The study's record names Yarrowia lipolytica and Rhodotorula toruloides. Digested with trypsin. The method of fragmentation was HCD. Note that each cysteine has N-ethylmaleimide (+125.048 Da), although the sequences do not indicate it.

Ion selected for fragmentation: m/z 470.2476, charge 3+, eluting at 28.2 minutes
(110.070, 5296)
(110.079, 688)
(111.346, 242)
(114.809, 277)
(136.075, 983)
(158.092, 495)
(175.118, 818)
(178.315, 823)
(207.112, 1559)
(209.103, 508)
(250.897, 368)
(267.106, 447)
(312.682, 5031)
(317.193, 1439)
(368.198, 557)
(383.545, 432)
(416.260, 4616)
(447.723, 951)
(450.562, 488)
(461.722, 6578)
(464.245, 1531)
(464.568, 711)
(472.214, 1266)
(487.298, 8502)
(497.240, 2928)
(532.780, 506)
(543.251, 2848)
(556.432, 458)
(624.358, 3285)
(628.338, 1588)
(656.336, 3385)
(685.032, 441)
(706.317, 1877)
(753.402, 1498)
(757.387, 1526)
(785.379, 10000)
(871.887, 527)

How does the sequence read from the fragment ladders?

Precursor at m/z 470.2476 and 3+, hence neutral mass 1407.721 Da.

Beginning at water plus a proton (19.018), read the y ions from the C-terminus:
y1 175.118: +156.100 = R
y3 317.193: +142.075 = maybe A + A
y4 416.260: +99.067 = V
y5 487.298: +71.038 = A
y6 624.358: +137.060 = H
y7 753.402: +129.044 = E
From the last y ion to the whole peptide (MH+): 655.33 = an unassigned stretch

The b-ion series, read from the N-terminus, with a start of 1.007 (one proton):
b(n) 472.214: +471.207 = an unassigned stretch
b(n) 543.251: +71.037 = A
b(n) 656.336: +113.085 = L/I
b(n) 785.379: +129.043 = E

The steps fix <gap 471.207>ALEHAV<gap 142.075>R, where a mass stands for residues that they leave open. L stands for leucine or isoleucine, which have the same mass.

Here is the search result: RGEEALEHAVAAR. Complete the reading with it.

471.207 Da is RGEE, whose residues add up to 471.208.
142.075 Da is AA, whose residues add up to 142.074.
Whole peptide: calculated 1407.722 Da, measured 1407.721.

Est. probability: 99%
Identified fragments:
175.118 → y1
317.193 → y3
416.260 → y4
487.298 → y5
624.358 → y6
312.682 → y6++
753.402 → y7
472.214 → b4
543.251 → b5
656.336 → b6
785.379 → b7
461.722 → b8++
497.240 → b9++
158.092 → y1-NH3
368.198 → y7-H2O++
628.338 → a6
757.387 → a7
464.245 → parent-H2O+++
464.568 → parent-NH3+++
209.103 → int. HA
267.106 → int. EH
110.070 → immonium H